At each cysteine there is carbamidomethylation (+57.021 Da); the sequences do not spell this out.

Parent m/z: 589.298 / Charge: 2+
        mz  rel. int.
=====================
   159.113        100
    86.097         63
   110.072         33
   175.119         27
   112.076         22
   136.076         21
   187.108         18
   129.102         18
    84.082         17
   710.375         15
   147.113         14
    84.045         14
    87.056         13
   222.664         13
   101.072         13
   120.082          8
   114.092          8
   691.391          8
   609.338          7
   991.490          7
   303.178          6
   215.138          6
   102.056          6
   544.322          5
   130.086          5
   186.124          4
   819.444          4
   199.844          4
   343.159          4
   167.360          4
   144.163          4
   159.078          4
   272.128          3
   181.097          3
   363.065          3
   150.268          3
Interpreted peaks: {"175.119": "y1 +R", "303.178": "y2 +Q", "544.322": "y4 +QI", "691.391": "y5 +F", "819.444": "y6 +Q", "991.490": "y8 +GD", "187.108": "b2 +SV", "159.113": "a2", "84.045": "immonium Q-NH3", "86.097": "immonium L/I", "101.072": "immonium Q", "120.082": "immonium F"}
Hits: {"SVGDQFQIQR": 0.90}
Calculated monoisotopic mass: 1176.5887 Da
Share of listed intensity explained: 54%
Bond coverage: 6 of 9
Source protein: Cation/H+ exchanger transmembrane domain-containing protein (SMACR_03878, A0A8S8ZR51)
Species: Sordaria macrospora
Observed mass: 1176.581 Da

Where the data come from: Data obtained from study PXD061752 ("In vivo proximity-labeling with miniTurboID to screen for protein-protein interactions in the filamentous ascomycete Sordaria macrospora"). The biological material was derived from Sordaria macrospora. Experimental condition: material: mycelium, biotin affinity-enriched proteins; medium: Biomalt maize medium. The protease used was trypsin. Which instrument? Q Exactive HF. Peaks come from MaxQuant's processed lists, in which most multiply charged fragments are given as 1+.